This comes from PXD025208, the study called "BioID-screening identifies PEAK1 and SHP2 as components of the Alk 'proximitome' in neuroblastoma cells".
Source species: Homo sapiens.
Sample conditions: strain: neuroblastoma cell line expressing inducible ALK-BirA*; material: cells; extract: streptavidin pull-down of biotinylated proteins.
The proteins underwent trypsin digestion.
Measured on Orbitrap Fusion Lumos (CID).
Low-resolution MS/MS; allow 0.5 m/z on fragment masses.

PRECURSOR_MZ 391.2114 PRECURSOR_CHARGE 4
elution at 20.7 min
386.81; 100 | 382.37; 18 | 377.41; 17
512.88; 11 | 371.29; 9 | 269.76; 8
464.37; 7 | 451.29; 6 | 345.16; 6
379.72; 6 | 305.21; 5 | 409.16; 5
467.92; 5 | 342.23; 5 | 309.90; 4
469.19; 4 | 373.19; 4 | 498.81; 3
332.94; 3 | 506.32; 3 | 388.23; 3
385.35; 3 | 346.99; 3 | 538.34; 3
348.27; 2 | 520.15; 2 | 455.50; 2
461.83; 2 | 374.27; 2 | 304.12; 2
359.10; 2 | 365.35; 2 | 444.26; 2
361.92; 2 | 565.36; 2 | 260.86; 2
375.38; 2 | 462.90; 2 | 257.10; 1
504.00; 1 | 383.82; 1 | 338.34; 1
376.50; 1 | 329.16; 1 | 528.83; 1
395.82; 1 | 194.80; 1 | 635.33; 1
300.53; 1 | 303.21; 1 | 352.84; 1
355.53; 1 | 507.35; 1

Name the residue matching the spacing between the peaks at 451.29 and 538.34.
Difference 87.05, in line with serine (S) (residue mass 87.03).

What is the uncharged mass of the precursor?
1560.816 Da, the result of (m/z minus 1.00728) times 4.

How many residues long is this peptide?
Its length is 8 residues.

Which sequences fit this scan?
1) [+304.2071]-SNEHDHSK[+304.2071]: 0.99

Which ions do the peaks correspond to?
451.29 → y1
538.34 → y2
269.76 → y2^2
464.37 → y5^2
506.32 → b2
512.88 → b6^2
371.29 → b7^3
507.35 → b2+i